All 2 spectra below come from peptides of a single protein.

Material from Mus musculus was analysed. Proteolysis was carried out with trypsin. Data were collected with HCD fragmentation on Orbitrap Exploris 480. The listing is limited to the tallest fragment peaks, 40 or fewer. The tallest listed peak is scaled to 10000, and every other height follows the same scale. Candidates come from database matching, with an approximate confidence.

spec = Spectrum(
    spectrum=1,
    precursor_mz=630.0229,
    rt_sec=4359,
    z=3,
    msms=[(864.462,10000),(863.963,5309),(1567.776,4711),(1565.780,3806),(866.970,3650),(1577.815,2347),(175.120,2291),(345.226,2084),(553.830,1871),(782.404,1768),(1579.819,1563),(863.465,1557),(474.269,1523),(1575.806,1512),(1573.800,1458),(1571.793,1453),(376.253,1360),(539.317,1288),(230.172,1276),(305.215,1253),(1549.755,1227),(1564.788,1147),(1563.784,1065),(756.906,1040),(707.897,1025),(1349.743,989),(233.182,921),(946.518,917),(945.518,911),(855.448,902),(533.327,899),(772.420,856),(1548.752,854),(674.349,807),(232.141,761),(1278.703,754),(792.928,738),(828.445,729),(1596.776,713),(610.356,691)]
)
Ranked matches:
1. (tmtpro)-AYAGDK(tmtpro)AEEIGR: 99%
Fragment ions:
ion	m/z
y1+	175.120
y3+	345.226
y7++	553.830
b5+	782.404
y4+	474.269
b1+	376.253
b2+	539.317
intact tag	305.215
y11++	756.906
b8++	707.897
y10+	1349.743
b9++	772.420
y6+	674.349
y2+	232.141
y9+	1278.703
b3+	610.356

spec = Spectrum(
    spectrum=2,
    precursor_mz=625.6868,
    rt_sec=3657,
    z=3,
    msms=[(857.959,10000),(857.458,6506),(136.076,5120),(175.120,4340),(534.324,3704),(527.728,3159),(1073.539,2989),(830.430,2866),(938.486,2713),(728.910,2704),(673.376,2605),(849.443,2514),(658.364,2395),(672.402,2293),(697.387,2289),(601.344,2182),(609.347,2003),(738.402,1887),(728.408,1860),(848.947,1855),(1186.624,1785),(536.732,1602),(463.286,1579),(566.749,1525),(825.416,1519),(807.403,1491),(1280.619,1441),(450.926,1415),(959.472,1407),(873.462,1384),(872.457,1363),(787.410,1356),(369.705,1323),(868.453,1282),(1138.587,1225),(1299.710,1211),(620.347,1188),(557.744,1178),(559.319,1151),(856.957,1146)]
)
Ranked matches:
1. (tmtpro)-DRIIGTQEQLNQR: 99%
Fragment ions:
ion	m/z
y1+	175.120
y9+	1073.539
y12++ isotope	728.910
b9++	673.376
y5+	658.364
b3-NH3+	672.402
b8++	609.347
y12++	728.408
y10+	1186.624
y6+	787.410
y11+	1299.710
b2-NH3+	559.319

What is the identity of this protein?
Spectrin beta chain (Sptbn2, Q68FG2).